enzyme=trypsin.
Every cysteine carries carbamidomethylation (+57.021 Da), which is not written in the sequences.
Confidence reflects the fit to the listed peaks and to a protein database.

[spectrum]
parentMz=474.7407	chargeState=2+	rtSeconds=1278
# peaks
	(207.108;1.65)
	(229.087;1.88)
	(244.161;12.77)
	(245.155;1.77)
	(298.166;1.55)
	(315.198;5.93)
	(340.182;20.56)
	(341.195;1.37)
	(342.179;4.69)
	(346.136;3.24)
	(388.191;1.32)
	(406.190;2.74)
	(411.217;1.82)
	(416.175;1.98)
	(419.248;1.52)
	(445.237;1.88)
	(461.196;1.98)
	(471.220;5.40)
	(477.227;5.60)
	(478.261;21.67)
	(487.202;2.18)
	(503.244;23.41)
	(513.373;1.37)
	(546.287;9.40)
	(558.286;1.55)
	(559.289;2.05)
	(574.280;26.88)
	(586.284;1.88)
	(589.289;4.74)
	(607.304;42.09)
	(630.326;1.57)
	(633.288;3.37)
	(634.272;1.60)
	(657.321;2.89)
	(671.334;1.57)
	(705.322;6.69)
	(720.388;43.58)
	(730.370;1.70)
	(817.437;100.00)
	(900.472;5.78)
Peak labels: y2 244.161, y3 315.198, y4 478.261, y5 607.304, y6 720.388, y7 817.437, b3 342.179, b4 471.220, b5 634.272, b6 705.322, y5-H2O 589.289, int. PIE 340.182, int. IEY 406.190, int. EYAP 461.196, int. IEYA 477.227, int. PIEY 503.244, int. PIEYA 574.280, int. PIEYAP 671.334
First choice: MPIEYAPK, almost certain, 99%
Modifications: none; Formula: C44H69N9O12S; Calculated monoisotopic mass: 947.4786 Da; Matched intensity: 86%; Bond coverage: 6 of 7; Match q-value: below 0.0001; Order not shown by the fragments: P7-K8